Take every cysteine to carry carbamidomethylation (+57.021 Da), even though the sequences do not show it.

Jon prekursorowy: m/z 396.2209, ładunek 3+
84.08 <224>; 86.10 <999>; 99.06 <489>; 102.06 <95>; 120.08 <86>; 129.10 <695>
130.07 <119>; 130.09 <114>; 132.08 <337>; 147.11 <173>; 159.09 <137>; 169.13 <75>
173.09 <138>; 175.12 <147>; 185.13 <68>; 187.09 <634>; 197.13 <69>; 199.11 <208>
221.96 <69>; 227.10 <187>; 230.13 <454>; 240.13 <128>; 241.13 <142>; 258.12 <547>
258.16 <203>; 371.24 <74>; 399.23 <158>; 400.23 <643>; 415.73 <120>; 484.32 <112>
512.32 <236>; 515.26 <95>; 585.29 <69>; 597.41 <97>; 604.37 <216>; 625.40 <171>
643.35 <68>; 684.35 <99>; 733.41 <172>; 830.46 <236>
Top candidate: AWVPETEKVK [confident, 99%]
Calculated monoisotopic mass: 1185.6394 Da | Precursor error: +1.3 ppm | Bonds covered: 5 of 9
Assignments:
84.08 <224> imm(K-NH3); 86.10 <999> ?; 99.06 <489> ?; 102.06 <95> imm(E); 120.08 <86> ?; 129.10 <695> y1-H2O
130.07 <119> ?; 130.09 <114> y1-NH3; 132.08 <337> ?; 147.11 <173> y1; 159.09 <137> imm(W); 169.13 <75> ?
173.09 <138> ?; 175.12 <147> ?; 185.13 <68> ?; 187.09 <634> ?; 197.13 <69> ?; 199.11 <208> ?
221.96 <69> ?; 227.10 <187> ?; 230.13 <454> a2; 240.13 <128> ?; 241.13 <142> ?; 258.12 <547> b2
258.16 <203> ?; 371.24 <74> ?; 399.23 <158> ?; 400.23 <643> ?; 415.73 <120> y7++; 484.32 <112> ?
512.32 <236> ?; 515.26 <95> ?; 585.29 <69> int PETEK; 597.41 <97> ?; 604.37 <216> y5; 625.40 <171> ?
643.35 <68> ?; 684.35 <99> ?; 733.41 <172> y6; 830.46 <236> y7

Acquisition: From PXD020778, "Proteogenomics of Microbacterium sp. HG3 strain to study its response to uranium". The material is from Microbacterium sp. The sample: strain: HG3. Enzymatic digestion was performed using trypsin. The mass spectrometer used for acquisition was Q Exactive HF.